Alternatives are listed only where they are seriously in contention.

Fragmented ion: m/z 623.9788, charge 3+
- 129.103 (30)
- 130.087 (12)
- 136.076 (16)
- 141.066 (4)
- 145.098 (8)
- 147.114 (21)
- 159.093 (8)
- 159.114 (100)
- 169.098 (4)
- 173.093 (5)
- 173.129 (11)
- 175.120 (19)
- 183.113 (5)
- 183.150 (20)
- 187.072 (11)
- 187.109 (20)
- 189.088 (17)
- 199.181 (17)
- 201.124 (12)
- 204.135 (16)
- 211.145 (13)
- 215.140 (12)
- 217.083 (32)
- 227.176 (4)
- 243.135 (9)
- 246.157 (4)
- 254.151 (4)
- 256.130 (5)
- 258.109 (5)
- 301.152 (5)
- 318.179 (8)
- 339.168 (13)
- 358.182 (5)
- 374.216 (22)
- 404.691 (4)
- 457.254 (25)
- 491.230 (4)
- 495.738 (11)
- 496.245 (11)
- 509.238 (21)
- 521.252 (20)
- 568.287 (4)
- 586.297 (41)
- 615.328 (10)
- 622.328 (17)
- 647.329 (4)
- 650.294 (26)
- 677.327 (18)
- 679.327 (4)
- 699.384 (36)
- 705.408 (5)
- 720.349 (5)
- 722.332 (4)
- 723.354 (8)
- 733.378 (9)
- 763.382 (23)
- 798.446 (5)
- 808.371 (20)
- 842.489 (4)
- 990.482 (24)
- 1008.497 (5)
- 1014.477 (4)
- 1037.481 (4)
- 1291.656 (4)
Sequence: [Acetyl]-LDTHPAMVTVLEM[Oxidation]GAAR [probable]
Mods: acetylation on the N-terminus and oxidation on M13 | Error: +1.1 ppm | Explained intensity: 40% | Bonds covered: 10 of 16 | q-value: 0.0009 | Protein's organism: Homo sapiens | Order taken from the database: L1-H4, P5-A6, V8-T9, G14-A15
Fragment matches: {"586.297": "y6-CH4SO", "699.384": "y7-CH4SO", "650.294": "y6", "457.254": "y5-CH4SO", "990.482": "b9-H2O", "763.382": "y7", "374.216": "y4", "509.238": "b4", "808.371": "b7", "521.252": "y5", "175.120": "y1", "677.327": "b6", "339.168": "b6²⁺", "495.738": "b9-H2O²⁺", "243.135": "a2", "1008.497": "b9", "798.446": "y8-CH4SO", "491.230": "b4-H2O", "404.691": "b7²⁺", "246.157": "y2"}

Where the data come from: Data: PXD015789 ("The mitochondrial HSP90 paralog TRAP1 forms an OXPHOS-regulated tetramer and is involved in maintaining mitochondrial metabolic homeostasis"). Derived from Homo sapiens. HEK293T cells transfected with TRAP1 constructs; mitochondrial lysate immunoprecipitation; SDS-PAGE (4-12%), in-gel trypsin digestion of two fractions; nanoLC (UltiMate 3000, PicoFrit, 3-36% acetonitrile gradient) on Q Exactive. Experimental condition: strain: HEK293T; material: mitochondrial lysate pull-down; treatment: bait: TRAP1 E115A/R402A (low ATPase). Proteins were subjected to digestion with trypsin. Instrument used: Q Exactive. Fragmentation used: HCD.